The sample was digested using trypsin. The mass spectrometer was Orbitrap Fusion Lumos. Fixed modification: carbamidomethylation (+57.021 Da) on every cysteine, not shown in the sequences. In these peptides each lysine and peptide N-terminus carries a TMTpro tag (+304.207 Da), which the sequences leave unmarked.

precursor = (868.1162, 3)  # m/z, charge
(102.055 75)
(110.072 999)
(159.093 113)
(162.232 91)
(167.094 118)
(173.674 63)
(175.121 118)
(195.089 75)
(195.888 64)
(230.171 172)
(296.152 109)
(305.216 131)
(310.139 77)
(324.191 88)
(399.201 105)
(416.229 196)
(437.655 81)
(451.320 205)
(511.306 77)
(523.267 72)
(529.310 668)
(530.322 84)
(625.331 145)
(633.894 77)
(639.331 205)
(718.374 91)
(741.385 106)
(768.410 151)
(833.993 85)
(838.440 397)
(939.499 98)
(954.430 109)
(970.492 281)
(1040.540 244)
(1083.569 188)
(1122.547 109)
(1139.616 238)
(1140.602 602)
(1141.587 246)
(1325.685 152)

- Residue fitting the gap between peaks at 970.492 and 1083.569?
  Measured gap 113.077 versus residue mass 113.084: a match to leucine or isoleucine (L/I).

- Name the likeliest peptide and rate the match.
  SFGSGTELGHWVTTPPDIPGSR [confident]

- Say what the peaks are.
  102.055 -> immonium E; 110.072 -> immonium H; 159.093 -> immonium W; 167.094 -> internal GH-CO; 175.121 -> y1; 195.089 -> internal GH; 305.216 -> tag ion; 310.139 -> internal PPD; 399.201 -> y4-NH3; 416.229 -> y4; 511.306 -> y5-H2O; 529.310 -> y5; 639.331 -> b10++; 741.385 -> y7; 838.440 -> y8; 939.499 -> y9; 970.492 -> b7; 1040.540 -> y10; 1083.569 -> b8; 1139.616 -> y11; 1140.602 -> b9; 1325.685 -> y12

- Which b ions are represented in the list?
  b7, b8, b9 and b10.

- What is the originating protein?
  Mitochondrial outer membrane protein SLC25A46 (Slc25a46, Q9CQS4), residues 32 to 53.

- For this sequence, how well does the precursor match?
  +4.6 ppm, based on a calculated m/z of 868.1122.